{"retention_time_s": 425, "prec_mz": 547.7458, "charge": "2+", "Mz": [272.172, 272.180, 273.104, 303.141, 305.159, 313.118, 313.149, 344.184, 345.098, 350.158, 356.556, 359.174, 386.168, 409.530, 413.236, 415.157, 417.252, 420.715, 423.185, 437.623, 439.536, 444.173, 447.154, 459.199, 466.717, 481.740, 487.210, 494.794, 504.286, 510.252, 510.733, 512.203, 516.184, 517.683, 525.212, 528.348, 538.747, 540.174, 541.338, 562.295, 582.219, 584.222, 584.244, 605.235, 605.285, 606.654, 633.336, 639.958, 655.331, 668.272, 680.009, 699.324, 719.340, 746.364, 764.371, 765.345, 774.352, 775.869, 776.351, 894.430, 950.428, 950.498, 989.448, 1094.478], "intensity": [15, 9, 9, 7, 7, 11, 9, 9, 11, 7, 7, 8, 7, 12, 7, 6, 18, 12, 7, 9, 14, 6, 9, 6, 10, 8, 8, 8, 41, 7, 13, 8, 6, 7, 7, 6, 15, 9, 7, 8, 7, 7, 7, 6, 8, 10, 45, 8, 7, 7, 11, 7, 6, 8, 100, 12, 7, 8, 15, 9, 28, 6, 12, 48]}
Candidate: SGGEMESAQAK (confidence 0.90)
Calculated mass: 1093.4710 Da
Error: +5.5 ppm
Share of listed intensity explained: 39%
Bonds covered: 4 of 10
Interpreted peaks: 417.252 y4, 504.286 y5, 764.371 y7, 950.428 y9, 746.364 y7-18, 466.717 y9-18(2+), 989.448 y10-18, 313.118 b4-18, 538.747 prec-18(2+), 1094.478 prec, 447.154 internal GEME

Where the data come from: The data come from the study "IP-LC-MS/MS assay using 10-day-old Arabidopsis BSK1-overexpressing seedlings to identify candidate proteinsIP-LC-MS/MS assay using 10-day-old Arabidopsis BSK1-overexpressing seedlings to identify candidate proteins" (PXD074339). The sample was obtained from Arabidopsis thaliana. Sample conditions: material: seedlings; time: 10 days; extract: anti-GFP immunoprecipitation. Proteolysis: trypsin. Instrument used: timsTOF Pro. Fragmentation used: CID.